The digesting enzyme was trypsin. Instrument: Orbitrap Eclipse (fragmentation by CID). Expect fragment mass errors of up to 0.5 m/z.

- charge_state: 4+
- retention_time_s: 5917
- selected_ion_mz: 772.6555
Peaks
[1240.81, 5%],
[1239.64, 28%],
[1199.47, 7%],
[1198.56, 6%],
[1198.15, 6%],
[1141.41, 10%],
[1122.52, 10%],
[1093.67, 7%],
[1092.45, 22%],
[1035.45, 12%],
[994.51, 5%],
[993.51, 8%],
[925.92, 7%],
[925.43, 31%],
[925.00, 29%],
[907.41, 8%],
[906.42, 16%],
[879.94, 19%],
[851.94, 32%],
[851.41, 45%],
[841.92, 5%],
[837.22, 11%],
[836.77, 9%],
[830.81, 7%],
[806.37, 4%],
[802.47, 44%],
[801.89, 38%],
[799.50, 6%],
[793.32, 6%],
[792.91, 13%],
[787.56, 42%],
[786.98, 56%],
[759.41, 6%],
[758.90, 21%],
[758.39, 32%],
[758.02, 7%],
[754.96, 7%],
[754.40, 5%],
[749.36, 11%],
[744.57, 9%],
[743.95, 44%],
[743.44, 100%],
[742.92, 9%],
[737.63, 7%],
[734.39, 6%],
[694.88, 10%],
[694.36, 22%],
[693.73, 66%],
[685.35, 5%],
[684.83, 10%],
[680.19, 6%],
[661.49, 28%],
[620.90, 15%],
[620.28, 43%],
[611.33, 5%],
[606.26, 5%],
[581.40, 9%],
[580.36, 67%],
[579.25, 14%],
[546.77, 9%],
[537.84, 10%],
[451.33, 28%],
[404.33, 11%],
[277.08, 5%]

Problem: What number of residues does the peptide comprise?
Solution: Peptide length = 24 residues.

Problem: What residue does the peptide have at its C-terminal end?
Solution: It is lysine (K).

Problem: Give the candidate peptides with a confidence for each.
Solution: (tmtpro)-VSGLSDGGDFFESPPEGGLELLEK(tmtpro) (very strong)

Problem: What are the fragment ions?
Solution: b1 at 404.33, y1 at 451.33, b9++ at 546.77, y2 at 580.36, y2 isotope at 581.40, b10++ at 620.28, b4 at 661.49, y11++ at 743.44, b12-H2O++ at 749.36, b12++ at 758.39, y12++ at 786.98, b13-H2O++ at 792.91, b13++ at 801.89, y13++ at 851.41, y14++ at 925.43, b9 at 1092.45, b20++ at 1141.41, b21++ at 1198.15, b10 at 1239.64, b10 isotope at 1240.81